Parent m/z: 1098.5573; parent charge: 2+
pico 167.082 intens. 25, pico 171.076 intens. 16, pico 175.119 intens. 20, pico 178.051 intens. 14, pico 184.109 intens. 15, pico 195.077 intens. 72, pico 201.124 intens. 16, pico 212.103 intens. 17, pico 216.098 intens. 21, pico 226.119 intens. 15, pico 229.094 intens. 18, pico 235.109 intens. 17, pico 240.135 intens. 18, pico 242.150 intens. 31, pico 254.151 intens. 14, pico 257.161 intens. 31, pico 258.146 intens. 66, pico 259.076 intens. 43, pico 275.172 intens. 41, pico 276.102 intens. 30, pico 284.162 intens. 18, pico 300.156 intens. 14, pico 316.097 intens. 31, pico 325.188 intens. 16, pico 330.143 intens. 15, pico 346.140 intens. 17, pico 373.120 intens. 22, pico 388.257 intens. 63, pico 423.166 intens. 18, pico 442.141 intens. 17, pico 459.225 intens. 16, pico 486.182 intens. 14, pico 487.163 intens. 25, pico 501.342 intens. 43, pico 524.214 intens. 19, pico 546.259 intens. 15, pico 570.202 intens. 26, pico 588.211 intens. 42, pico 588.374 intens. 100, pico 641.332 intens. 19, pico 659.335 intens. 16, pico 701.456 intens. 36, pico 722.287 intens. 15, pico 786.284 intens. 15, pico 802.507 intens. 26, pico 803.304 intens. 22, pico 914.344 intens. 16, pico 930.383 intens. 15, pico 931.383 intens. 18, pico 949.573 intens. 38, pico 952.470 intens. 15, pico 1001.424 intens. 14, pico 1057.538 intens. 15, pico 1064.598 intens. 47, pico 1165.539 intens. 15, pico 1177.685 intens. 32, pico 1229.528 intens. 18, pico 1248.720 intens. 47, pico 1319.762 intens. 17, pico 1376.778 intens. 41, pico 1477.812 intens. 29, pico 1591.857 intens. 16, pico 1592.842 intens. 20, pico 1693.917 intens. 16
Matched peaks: 275.172 -> y2 | 388.257 -> y3 | 501.342 -> y4 | 588.374 -> y5 | 701.456 -> y6 | 802.507 -> y7 | 949.573 -> y8 | 1064.598 -> y9 | 1177.685 -> y10 | 1248.720 -> y11 | 1319.762 -> y12 | 1376.778 -> y13 | 1477.812 -> y14 | 1591.857 -> y15 | 276.102 -> b2 | 257.161 -> y2-H2O | 258.146 -> y2-NH3 | 212.103 -> b2-CH4SO | 259.076 -> b2-NH3 | 316.097 -> b3-NH3 | 373.120 -> b4-NH3 | 486.182 -> b5-H2O | 487.163 -> b5-NH3 | 588.211 -> b6-NH3 | 803.304 -> b8-NH3 | 930.383 -> b10-H2O | 1001.424 -> b11-H2O | 1229.528 -> b13-H2O | 201.124 -> int(LS) | 216.098 -> int(NT) | 229.094 -> int(GGN) | 242.150 -> int(LQ) | 300.156 -> int(ALN[+0.9840]) | 330.143 -> int(NTN) | 931.383 -> b10-H2O 13C
ID: QM[+15.9949]GGNTNTGAALN[+0.9840]FTLSLLQK (0.99)
Elemental formula: C93H154N26O33S
Monoisotopic mass: 2195.0892 Da
Mass error: +4.9 ppm
Explained intensity: 67%
Backbone bonds with an ion: 15 of 20
From protein: Collagen alpha-6(VI) chain (COL6A6, A6NMZ7)
Protein positions: 508-528
Organism: Homo sapiens
Observed mass: 2195.100 Da

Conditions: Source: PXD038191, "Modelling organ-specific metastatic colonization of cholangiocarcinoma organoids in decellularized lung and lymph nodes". The sample under study is from Homo sapiens. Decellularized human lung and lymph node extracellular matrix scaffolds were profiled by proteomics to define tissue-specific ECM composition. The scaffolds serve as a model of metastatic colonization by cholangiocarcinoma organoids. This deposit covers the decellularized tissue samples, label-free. Experimental condition: material: decellularized lung tissue. The protease used was trypsin. Acquisition: HCD on Orbitrap Fusion Lumos.